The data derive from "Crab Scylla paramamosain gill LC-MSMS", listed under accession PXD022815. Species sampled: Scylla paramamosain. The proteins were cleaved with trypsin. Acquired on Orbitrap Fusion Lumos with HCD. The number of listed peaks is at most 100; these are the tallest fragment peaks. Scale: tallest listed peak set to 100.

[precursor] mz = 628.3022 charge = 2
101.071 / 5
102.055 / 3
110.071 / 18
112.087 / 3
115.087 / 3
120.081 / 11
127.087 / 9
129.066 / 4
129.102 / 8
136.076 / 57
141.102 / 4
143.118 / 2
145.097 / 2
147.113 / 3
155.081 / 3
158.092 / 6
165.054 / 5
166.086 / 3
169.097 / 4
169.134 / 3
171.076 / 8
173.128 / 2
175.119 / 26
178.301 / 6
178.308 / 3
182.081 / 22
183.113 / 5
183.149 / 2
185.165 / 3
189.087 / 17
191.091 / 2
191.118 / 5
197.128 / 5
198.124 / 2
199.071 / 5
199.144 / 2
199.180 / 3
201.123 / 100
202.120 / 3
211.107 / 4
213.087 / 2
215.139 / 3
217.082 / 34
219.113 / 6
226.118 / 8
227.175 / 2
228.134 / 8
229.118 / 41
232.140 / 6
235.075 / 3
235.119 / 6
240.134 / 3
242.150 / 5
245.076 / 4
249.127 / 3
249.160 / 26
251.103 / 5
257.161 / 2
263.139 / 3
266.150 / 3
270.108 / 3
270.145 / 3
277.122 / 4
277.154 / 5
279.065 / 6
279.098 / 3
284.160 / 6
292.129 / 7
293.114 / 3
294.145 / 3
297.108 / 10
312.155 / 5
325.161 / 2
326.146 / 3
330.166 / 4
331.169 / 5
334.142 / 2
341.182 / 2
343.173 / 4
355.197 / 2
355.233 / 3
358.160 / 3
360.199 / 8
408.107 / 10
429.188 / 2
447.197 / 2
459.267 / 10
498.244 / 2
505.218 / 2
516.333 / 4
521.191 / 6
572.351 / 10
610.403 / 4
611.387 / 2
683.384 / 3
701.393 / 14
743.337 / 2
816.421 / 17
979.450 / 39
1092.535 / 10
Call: YLM(+31.99)DELVQGR
P(correct): 0.90
Next best: n/a
Modified residues: dioxidation on M3
Error: -1.3 ppm
Intensity explained: 34%
Bonds covered: 9 of 9
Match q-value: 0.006
From protein: Cryptocyanin (O3P69_003807, A0AAW0UDJ7)
Protein positions: 78-87
Organism: Scylla paramamosain
Residues whose order the peaks leave open: none
Peak labels:
- 101.071: immonium Q
- 102.055: immonium E
- 112.087: immonium R-17
- 136.076: immonium Y
- 158.092: y1-17
- 175.119: y1
- 232.140: y2
- 249.160: a2
- 277.154: b2
- 343.173: y3-17
- 358.160: int DEL
- 360.199: y3
- 408.107: int M(+31.99)DE
- 459.267: y4
- 521.191: int LM(+31.99)DE
- 572.351: y5
- 683.384: y6-18
- 701.393: y6
- 816.421: y7
- 979.450: y8
- 1092.535: y9